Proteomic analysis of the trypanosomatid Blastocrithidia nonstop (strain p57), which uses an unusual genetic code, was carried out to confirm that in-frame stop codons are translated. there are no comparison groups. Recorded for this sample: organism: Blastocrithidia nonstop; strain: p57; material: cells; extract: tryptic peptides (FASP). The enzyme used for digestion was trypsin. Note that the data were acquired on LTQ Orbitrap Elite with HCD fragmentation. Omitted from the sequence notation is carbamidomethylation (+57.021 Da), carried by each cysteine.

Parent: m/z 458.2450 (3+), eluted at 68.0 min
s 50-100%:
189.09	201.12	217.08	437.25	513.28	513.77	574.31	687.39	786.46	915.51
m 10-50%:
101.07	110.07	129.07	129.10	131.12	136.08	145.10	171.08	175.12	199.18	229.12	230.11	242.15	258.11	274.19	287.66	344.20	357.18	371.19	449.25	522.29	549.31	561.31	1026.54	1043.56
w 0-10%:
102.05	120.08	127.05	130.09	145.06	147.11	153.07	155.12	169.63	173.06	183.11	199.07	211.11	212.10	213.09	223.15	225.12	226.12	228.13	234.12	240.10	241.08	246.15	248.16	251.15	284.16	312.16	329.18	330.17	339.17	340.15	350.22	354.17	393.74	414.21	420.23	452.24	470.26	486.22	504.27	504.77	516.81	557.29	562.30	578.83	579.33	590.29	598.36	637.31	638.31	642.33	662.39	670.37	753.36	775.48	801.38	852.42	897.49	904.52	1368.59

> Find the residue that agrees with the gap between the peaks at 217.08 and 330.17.
The separation is 113.09, consistent with leucine or isoleucine (L/I) at residue mass 113.08.

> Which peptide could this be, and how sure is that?
#1 TDLQEVLHYVR 99%

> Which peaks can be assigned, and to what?
- 101.07: immonium Q
- 102.05: immonium E
- 110.07: immonium H
- 136.08: immonium Y
- 175.12: y1
- 189.09: a2
- 199.07: b2-H2O
- 201.12: int(DL-CO)
- 217.08: b2
- 223.15: int(LH-CO)
- 229.12: int(DL)
- 230.11: int(QE-CO)
- 240.10: int(QE-H2O)
- 242.15: int(LQ)
- 251.15: int(LH)
- 258.11: int(QE)
- 274.19: y2
- 287.66: y4²⁺
- 312.16: b3-H2O
- 330.17: b3
- 344.20: y5²⁺
- 350.22: int(VLH)
- 357.18: int(DLQ)
- 371.19: int(LQE)
- 393.74: y6²⁺
- 414.21: int(LHY)
- 420.23: y3-NH3
- 437.25: y3
- 449.25: y7-H2O²⁺
- 452.24: parent-H2O³⁺
- 470.26: int(LQEV)
- 486.22: int(DLQE)
- 513.28: y8-H2O²⁺
- 513.77: y8-NH3²⁺
- 522.29: y8²⁺
- 557.29: y4-NH3
- 574.31: y4
- 578.83: y9²⁺
- 579.33: y9²⁺ 13C
- 670.37: y5-NH3
- 687.39: y5
- 786.46: y6
- 897.49: y7-H2O
- 915.51: y7
- 1026.54: y8-NH3
- 1043.56: y8

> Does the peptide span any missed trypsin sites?
No, none.